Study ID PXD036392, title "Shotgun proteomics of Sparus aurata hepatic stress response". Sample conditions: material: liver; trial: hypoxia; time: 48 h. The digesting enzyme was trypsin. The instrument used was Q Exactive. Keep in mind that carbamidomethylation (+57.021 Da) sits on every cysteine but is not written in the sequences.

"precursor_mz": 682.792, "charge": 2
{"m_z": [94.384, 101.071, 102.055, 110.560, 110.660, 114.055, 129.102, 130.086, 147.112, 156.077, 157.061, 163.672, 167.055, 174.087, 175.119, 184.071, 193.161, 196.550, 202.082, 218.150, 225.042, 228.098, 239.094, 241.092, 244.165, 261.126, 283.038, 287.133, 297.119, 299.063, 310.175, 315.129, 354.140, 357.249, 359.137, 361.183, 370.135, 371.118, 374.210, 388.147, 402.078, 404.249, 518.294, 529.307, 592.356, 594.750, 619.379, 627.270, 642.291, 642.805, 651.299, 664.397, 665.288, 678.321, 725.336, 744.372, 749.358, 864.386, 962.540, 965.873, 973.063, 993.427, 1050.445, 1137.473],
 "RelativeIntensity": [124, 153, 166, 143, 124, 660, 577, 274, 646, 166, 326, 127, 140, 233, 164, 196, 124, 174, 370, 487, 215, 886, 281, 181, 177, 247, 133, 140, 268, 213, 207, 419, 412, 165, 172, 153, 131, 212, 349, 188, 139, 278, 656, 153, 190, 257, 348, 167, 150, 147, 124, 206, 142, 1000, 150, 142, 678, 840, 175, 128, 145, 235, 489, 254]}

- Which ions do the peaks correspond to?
  imm. E at 102.055 | b1 at 114.055 | y1-H2O at 129.102 | y1-NH3 at 130.086 | y1 at 147.112 | int NS-CO at 174.087 | int NS-H2O at 184.071 | int NS at 202.082 | y2 at 218.150 | b2 at 228.098 | a3 at 287.133 | b3-H2O at 297.119 | b3 at 315.129 | b4-H2O at 354.140 | int NSGE at 388.147 | y4 at 404.249 | y6 at 518.294 | y7 at 678.321 | y8 at 749.358 | y9 at 864.386 | y10 at 993.427 | y11 at 1050.445 | y12 at 1137.473

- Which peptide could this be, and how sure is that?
  (+42.01)-ANSGEDACGGSVAK (near certain)